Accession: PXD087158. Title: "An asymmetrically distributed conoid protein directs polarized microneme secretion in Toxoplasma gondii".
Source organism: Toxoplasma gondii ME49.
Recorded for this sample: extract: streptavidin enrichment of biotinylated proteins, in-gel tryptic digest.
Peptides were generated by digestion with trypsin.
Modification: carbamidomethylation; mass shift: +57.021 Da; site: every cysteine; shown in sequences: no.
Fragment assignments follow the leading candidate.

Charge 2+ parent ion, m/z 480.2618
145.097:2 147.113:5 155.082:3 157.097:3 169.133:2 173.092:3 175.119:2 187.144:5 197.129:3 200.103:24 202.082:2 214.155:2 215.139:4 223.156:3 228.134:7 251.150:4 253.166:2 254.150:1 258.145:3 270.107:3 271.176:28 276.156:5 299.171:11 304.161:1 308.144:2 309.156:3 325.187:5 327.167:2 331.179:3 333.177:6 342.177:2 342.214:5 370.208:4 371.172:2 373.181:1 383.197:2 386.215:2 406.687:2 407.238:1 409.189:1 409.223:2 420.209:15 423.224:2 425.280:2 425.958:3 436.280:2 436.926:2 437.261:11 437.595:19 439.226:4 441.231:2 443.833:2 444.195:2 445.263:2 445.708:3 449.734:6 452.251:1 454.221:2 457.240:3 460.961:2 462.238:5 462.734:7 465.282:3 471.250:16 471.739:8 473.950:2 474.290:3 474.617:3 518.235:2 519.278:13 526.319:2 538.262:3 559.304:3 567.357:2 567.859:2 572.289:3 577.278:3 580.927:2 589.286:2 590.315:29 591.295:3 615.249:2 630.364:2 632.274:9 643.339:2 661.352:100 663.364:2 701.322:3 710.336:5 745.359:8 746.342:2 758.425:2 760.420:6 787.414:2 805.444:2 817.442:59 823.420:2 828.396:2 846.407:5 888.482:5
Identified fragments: 661.352 -> y7+, 817.442 -> y9+, 590.315 -> y6+, 271.176 -> a4+, 200.103 -> b3+, 420.209 -> y4+, 519.278 -> y5+, 299.171 -> b4+, 228.134 -> AGV internal, 333.177 -> y3+, 760.420 -> y8+, 147.113 -> y1+, 888.482 -> y10+, 276.156 -> y2+, 342.214 -> a5+, 370.208 -> b5+, 331.179 -> y7++, 157.097 -> GV internal, 258.145 -> y2-H2O+, 643.339 -> y7-H2O+, 409.223 -> y9++
Possible peptides: {"AAGVAAVSGEK": "99%"}
Calculated monoisotopic mass: 958.5084 Da | Mass error: +0.7 ppm | Share of listed intensity explained: 56% | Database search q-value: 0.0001 | From protein: Myb family DNA-binding domain-containing protein (TGME49_321450, S8FBK3) | Position in protein: 2820-2830 | Taxon: Toxoplasma gondii | Measured neutral mass: 958.509 Da | Stretches of unproven order: none
Further peaks fit a co-eluting peptide: LTINNDNR (2+), giving 175.119 -> y1+, 215.139 -> b2+, 518.235 -> y4+, 632.274 -> y5+, 745.359 -> y6+, 846.407 -> y7+